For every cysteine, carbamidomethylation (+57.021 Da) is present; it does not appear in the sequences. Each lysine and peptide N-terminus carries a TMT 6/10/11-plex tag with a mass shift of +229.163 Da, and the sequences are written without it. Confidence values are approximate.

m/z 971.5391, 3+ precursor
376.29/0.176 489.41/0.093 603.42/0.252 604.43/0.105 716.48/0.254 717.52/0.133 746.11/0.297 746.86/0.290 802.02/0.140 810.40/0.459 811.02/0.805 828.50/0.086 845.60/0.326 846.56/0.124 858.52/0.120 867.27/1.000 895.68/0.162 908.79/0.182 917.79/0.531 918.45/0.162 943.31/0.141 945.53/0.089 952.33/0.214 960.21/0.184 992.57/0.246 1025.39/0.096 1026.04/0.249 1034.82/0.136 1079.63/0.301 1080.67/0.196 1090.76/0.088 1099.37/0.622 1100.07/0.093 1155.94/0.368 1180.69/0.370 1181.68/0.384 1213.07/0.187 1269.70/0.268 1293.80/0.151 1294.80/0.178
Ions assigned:
376.29  y1 +K
489.41  y2 +L
603.42  y3 +N
716.48  y4 +I
845.60  y5 +E
992.57  y6 +F
1079.63  y7 +S
1180.69  y8 +T
1293.80  y9 +I
746.11  b9(2+)
810.40  b10(2+) +E
867.27  b11(2+) +I
917.79  b12(2+) +T
1034.82  b14(2+) +SF
1099.37  b15(2+) +E
1155.94  b16(2+) +I
1213.07  b17(2+) +N
828.50  y5-NH3
604.43  y3 iso1
717.52  y4 iso1
846.56  y5 iso1
1080.67  y7 iso1
Putative peptide: KIETTGCNQEITSFEINLK
Probability: 0.99
Lower-ranked matches: none found
Theoretical neutral mass: 2911.5933 Da; Error: +0.7 ppm; Intensity explained: 63%; From protein: Queuine tRNA-ribosyltransferase accessory subunit 2 (QTRT2, Q9H974); Organism: Homo sapiens; Precursor neutral mass: 2911.595 Da

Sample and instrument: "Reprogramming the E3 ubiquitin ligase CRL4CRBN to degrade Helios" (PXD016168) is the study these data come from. The sample was obtained from Homo sapiens. Protein digestion was performed with trypsin. Note that the data were acquired on Orbitrap Fusion Lumos with CID fragmentation. Fragment masses are of low resolution, good to about 0.5 m/z.